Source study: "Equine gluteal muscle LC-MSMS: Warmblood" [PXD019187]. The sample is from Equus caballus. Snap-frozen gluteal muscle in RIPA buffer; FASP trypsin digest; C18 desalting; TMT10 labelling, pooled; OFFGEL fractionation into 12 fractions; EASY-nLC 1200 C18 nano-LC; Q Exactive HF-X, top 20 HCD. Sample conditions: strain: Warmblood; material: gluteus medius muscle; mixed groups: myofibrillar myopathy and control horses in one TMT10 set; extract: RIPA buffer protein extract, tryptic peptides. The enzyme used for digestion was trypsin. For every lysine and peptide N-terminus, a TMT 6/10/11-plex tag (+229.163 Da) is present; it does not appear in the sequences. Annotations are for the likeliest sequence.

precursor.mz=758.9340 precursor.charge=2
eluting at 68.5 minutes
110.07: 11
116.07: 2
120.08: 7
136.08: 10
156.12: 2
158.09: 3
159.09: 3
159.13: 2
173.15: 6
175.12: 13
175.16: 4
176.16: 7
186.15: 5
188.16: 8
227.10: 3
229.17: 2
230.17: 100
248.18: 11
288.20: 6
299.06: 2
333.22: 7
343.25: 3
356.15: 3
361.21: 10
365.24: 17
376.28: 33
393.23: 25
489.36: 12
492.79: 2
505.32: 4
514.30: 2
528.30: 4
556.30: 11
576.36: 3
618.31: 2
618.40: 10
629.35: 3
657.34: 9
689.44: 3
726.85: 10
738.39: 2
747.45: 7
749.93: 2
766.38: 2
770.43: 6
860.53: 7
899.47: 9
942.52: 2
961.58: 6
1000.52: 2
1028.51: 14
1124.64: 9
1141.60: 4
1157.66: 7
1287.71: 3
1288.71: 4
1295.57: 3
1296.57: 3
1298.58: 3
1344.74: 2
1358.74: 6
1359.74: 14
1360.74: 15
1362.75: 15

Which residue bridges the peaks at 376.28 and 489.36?
With a residue mass of 113.08, leucine or isoleucine (L/I) matches the gap of 113.08.

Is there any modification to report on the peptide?
No, none.

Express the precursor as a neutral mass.
Multiplying (m/z − 1.00728) by 2 gives a neutral mass of 1515.853 Da.

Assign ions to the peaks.
376.28 y1 +K; 489.36 y2 +I; 618.40 y3 +E; 747.45 y4 +E; 860.53 y5 +L; 961.58 y6 +T; 1124.64 y7 +Y; 393.23 b1 +Y; 556.30 b2 +Y; 657.34 b3 +T; 770.43 b4 +L; 899.47 b5 +E; 1028.51 b6 +E; 1141.60 b7 +I; 365.24 a1; 528.30 a2; 629.35 a3; 1000.52 a6; 749.93 precursor-18^2+; 136.08 imm Y; 230.17 intact tag

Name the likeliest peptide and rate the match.
* YYTLEEIK (near certain, 99%)
Looks chimeric with: MPEEILAEK, 2+, precursor 759.43. Ions: 505.32 y2; 576.36 y3; 689.44 y4; 942.52 b6; 1157.66 y8